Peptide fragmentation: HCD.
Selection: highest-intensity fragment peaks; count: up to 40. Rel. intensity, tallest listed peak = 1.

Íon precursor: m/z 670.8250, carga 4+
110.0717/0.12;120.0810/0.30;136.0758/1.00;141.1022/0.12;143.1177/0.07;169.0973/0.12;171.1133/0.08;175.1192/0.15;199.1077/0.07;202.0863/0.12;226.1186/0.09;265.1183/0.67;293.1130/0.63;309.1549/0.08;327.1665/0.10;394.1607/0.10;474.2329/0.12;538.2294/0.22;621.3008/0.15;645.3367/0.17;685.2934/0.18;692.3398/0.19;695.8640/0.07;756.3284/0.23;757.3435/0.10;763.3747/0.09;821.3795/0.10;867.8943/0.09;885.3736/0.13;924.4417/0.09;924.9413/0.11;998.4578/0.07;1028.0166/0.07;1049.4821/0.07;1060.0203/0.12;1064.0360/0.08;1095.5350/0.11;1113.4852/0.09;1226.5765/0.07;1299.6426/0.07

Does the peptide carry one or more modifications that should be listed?
Yes, the peptide carries oxidation on M21.

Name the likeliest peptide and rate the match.
YETPAGTILYHAHLDIEAFTM[+15.9949]DR
Probability: 99%
Alternative assignments: -

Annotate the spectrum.
110.0717 is H immonium; 120.0810 is F immonium; 136.0758 is Y immonium; 141.1022 is internal PA-CO; 169.0973 is internal PA; 171.1133 is internal TP-CO; 175.1192 is y1; 199.1077 is internal TP; 226.1186 is internal PAG; 265.1183 is a2; 293.1130 is b2; 327.1665 is internal TPAG; 394.1607 is b3; 474.2329 is y4-CH4SO; 538.2294 is y4; 621.3008 is y5-CH4SO; 685.2934 is y5; 692.3398 is y6-CH4SO; 756.3284 is y6; 821.3795 is y7-CH4SO; 867.8943 is y14^2; 885.3736 is y7; 924.4417 is y15^2; 924.9413 is y15^2 isotope; 998.4578 is y8; 1028.0166 is y18-CH4SO^2; 1049.4821 is y9-CH4SO; 1060.0203 is y18^2; 1095.5350 is y19^2; 1113.4852 is y9; 1226.5765 is y10; 1299.6426 is b12-H2O

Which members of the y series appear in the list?
y1, y4, y5, y6, y7, y8, y9, y10, y14, y15, y18 and y19.

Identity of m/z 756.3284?
It is y6 at m/z 756.3284: the last 6 residues (AFTMDR), charge 1+.

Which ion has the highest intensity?
It is Y immonium at m/z 136.0758: the immonium ion of tyrosine.